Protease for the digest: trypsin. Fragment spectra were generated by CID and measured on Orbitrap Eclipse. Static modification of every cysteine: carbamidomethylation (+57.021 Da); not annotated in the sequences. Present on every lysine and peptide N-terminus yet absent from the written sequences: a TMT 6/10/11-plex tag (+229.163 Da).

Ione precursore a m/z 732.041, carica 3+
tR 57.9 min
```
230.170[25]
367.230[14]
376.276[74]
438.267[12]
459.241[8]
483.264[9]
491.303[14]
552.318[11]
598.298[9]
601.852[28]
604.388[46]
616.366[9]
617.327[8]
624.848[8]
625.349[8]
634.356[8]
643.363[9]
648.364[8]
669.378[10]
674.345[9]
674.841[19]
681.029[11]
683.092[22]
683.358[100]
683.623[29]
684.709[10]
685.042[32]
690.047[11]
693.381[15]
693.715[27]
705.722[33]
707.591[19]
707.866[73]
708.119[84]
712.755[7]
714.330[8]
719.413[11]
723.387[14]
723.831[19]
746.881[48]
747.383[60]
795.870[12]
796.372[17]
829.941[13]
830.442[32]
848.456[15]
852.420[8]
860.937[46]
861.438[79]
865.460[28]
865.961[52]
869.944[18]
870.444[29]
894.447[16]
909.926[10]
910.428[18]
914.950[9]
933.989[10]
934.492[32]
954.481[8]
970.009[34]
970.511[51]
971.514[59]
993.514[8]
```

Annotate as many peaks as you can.
- 376.276: y1 +K
- 491.303: y2 +D
- 604.388: y3 +I
- 719.413: y4 +D
- 848.456: y5 +E
- 552.318: y7²⁺ +VR
- 601.852: y8²⁺ +V
- 367.230: b1 +H
- 438.267: b2 +A
- 598.298: b3 +C
- 795.870: b12²⁺
- 909.926: b14²⁺ +ID
- 830.442: y5-H2O
- 683.358: y9-H2O²⁺
- 829.941: y13-H3PO4²⁺
- 865.460: y14-H3PO4²⁺
- 894.447: b7-H3PO4
- 993.514: b8-H3PO4
- 624.848: b10-H3PO4²⁺
- 746.881: b12-H3PO4²⁺
- 860.937: b14-H3PO4²⁺
- 230.170: tag ion
- 625.349: b10-H3PO4²⁺ isotope
- 747.383: b12-H3PO4²⁺ isotope
- 796.372: b12²⁺ isotope
- 861.438: b14-H3PO4²⁺ isotope
- 865.961: y14-H3PO4²⁺ isotope
- 910.428: b14²⁺ isotope

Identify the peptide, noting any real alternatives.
{"HACVGGT[Phospho]VVREDIDK": "99%"}